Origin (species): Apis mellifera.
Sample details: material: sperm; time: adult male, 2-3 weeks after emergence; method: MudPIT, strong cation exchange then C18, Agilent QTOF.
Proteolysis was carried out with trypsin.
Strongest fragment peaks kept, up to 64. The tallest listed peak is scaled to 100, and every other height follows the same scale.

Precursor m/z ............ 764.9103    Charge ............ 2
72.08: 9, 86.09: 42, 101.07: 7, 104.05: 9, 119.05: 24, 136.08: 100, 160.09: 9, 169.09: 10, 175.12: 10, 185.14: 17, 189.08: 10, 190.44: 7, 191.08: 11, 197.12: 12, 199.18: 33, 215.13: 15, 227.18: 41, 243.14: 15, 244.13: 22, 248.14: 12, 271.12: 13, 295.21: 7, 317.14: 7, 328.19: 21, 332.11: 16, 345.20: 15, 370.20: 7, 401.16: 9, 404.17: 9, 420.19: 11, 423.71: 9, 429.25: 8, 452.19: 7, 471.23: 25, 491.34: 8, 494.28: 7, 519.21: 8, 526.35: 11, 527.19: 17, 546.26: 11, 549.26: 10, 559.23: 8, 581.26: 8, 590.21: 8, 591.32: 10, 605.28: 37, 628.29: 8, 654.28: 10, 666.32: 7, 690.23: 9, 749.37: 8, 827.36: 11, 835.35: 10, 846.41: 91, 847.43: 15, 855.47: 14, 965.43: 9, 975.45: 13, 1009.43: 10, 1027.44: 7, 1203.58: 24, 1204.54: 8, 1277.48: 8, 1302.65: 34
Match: ILVDLEPGTMDAVR
Confidence: good, 85%
Runners-up: something else - speculative, 15%
Calculated mass: 1527.7967 Da
Precursor error: +6.1 ppm
Matched intensity: 34%
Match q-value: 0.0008
Protein match: Tubulin beta chain (LOC410559, A0A7M7MTG4)
Residues: 86-99
Cleavage: one end was not made by the enzyme
Stretches of unproven order: D4-L5, G8-V13
Marked peaks:
72.08: 9 imm V, 86.09: 42 imm L/I, 101.07: 7 ?, 104.05: 9 ?, 119.05: 24 ?, 136.08: 100 ?, 160.09: 9 ?, 169.09: 10 ?, 175.12: 10 y1, 185.14: 17 ?, 189.08: 10 ?, 190.44: 7 ?, 191.08: 11 ?, 197.12: 12 ?, 199.18: 33 a2, 215.13: 15 ?, 227.18: 41 b2, 243.14: 15 ?, 244.13: 22 ?, 248.14: 12 ?, 271.12: 13 ?, 295.21: 7 ?, 317.14: 7 ?, 328.19: 21 y3-17, 332.11: 16 ?, 345.20: 15 ?, 370.20: 7 ?, 401.16: 9 ?, 404.17: 9 ?, 420.19: 11 ?, 423.71: 9 y8^2, 429.25: 8 ?, 452.19: 7 ?, 471.23: 25 ?, 491.34: 8 ?, 494.28: 7 ?, 519.21: 8 ?, 526.35: 11 ?, 527.19: 17 ?, 546.26: 11 ?, 549.26: 10 ?, 559.23: 8 ?, 581.26: 8 ?, 590.21: 8 ?, 591.32: 10 ?, 605.28: 37 ?, 628.29: 8 ?, 654.28: 10 ?, 666.32: 7 ?, 690.23: 9 ?, 749.37: 8 y7, 827.36: 11 ?, 835.35: 10 ?, 846.41: 91 y8, 847.43: 15 y8 M+1, 855.47: 14 ?, 965.43: 9 ?, 975.45: 13 y9, 1009.43: 10 ?, 1027.44: 7 ?, 1203.58: 24 y11, 1204.54: 8 ?, 1277.48: 8 ?, 1302.65: 34 y12